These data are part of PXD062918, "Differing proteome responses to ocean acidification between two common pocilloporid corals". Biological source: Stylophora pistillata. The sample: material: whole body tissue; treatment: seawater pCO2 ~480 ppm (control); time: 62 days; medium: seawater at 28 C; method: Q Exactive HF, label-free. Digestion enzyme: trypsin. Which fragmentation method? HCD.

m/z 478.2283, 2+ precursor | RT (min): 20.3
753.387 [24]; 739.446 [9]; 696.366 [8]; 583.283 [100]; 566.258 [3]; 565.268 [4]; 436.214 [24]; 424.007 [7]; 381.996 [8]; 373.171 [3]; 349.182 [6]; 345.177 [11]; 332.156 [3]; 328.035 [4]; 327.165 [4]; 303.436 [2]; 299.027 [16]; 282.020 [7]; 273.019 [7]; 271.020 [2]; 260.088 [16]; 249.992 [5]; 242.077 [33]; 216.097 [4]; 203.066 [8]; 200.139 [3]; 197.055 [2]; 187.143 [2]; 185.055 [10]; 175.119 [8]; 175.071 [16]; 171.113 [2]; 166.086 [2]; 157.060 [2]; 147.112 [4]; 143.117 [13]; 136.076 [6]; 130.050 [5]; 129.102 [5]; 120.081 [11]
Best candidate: DSGIFSSSR
Match confidence: 0.99
PTMs: none
Calculated mass: 954.4407 Da
Precursor mass error: +1.4 ppm
Share of listed intensity explained: 74%
Backbone bonds with an ion: 6 of 8
Taxon: Stylophora pistillata
Measured neutral mass: 954.442 Da
Order not fixed by the main ion series: D1-S2
Peak identities: 120.08 (imm. F), 143.12 (internal GI-CO), 171.11 (internal GI), 175.07 (a2), 175.12 (y1), 185.06 (b2-H2O), 203.07 (b2), 242.08 (b3-H2O), 260.09 (b3), 332.16 (y3-NH3), 345.18 (a4), 349.18 (y3), 373.17 (b4), 436.21 (y4), 565.27 (y5-H2O), 566.26 (y5-NH3), 583.28 (y5), 696.37 (y6), 753.39 (y7)